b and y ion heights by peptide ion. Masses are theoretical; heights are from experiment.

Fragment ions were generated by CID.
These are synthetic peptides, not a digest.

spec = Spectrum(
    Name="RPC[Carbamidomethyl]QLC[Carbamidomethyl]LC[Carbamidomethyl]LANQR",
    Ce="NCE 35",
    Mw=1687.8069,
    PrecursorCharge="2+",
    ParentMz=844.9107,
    ions=[(254.161, 4, "b2"), (303.178, 6, "y2"), (381.190, 4, "y6²⁺"), (408.186, 4, "b6²⁺"), (417.220, 8, "y3"), (437.732, 6, "y7²⁺"), (464.728, 6, "b7²⁺"), (488.258, 18, "y4"), (542.250, 8, "b4"), (544.744, 8, "b8²⁺"), (601.342, 34, "y5"), (636.804, 8, "b10²⁺"), (638.318, 18, "y10²⁺"), (655.334, 20, "b5"), (693.826, 8, "b11²⁺"), (718.334, 4, "y11²⁺"), (757.855, 8, "b12²⁺"), (761.372, 20, "y6"), (766.860, 18, "y12²⁺"), (815.365, 100, "b6"), (874.456, 12, "y7"), (928.449, 26, "b7"), (1034.487, 26, "y8"), (1088.480, 22, "b8"), (1147.571, 14, "y9"), (1201.564, 40, "b9"), (1272.601, 44, "b10"), (1275.630, 20, "y10"), (1386.644, 24, "b11"), (1435.660, 8, "y11"), (1514.703, 22, "b12"), (1532.713, 40, "y12")]
)

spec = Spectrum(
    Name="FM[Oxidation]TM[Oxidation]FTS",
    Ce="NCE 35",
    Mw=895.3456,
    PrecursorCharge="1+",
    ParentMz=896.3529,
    ions=[(295.111, 5, "b2"), (396.159, 15, "b3"), (501.201, 8, "y4"), (543.194, 29, "b4"), (602.249, 47, "y5"), (690.263, 86, "b5"), (749.284, 17, "y6"), (791.310, 100, "b6")]
)

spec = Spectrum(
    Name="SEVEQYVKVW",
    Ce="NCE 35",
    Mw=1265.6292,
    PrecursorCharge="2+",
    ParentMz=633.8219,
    ions=[(205.097, 29, "y1"), (217.082, 7, "b2"), (304.166, 31, "y2"), (316.150, 5, "b3"), (432.261, 43, "y3"), (445.193, 8, "b4"), (482.243, 5, "b8²⁺"), (525.785, 12, "y8²⁺"), (531.329, 24, "y4"), (573.251, 11, "b5"), (590.306, 1, "y9²⁺"), (694.392, 14, "y5"), (736.315, 12, "b6"), (822.451, 9, "y6"), (835.383, 47, "b7"), (951.493, 9, "y7"), (963.478, 29, "b8"), (1050.562, 7, "y8"), (1062.547, 100, "b9")]
)

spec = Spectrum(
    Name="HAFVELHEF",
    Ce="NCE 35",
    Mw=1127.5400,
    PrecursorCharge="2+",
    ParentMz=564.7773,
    ions=[(166.086, 6, "y1"), (209.103, 12, "b2"), (295.129, 3, "y2"), (356.172, 5, "b3"), (417.716, 29, "b7²⁺"), (432.188, 7, "y3"), (455.240, 3, "b4"), (482.238, 100, "b8²⁺"), (545.272, 6, "y4"), (584.283, 8, "b5"), (674.314, 4, "y5"), (697.367, 15, "b6"), (773.383, 7, "y6"), (834.426, 10, "b7"), (920.451, 16, "y7"), (963.468, 8, "b8"), (991.488, 5, "y8")]
)

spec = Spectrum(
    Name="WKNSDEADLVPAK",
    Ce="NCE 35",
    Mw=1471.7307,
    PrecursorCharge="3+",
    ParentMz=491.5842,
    ions=[(147.113, 2, "y1"), (158.105, 2, "y3²⁺"), (218.150, 3, "y2"), (264.181, 3, "y5²⁺"), (315.203, 89, "y3"), (316.145, 26, "b5²⁺"), (321.695, 11, "y6²⁺"), (357.213, 22, "y7²⁺"), (380.667, 33, "b6²⁺"), (414.271, 67, "y4"), (416.185, 42, "b7²⁺"), (421.735, 1, "y8²⁺"), (429.224, 2, "b3"), (473.699, 65, "b8²⁺"), (516.257, 11, "b4"), (522.764, 5, "y10²⁺"), (527.355, 55, "y5"), (530.241, 37, "b9²⁺"), (579.786, 23, "y11²⁺"), (628.301, 2, "b11²⁺"), (631.283, 11, "b5"), (642.382, 100, "y6"), (643.833, 39, "y12²⁺"), (663.820, 3, "b12²⁺"), (713.419, 35, "y7"), (760.326, 21, "b6"), (831.363, 10, "b7"), (842.462, 7, "y8"), (946.390, 7, "b8"), (1059.474, 5, "b9")]
)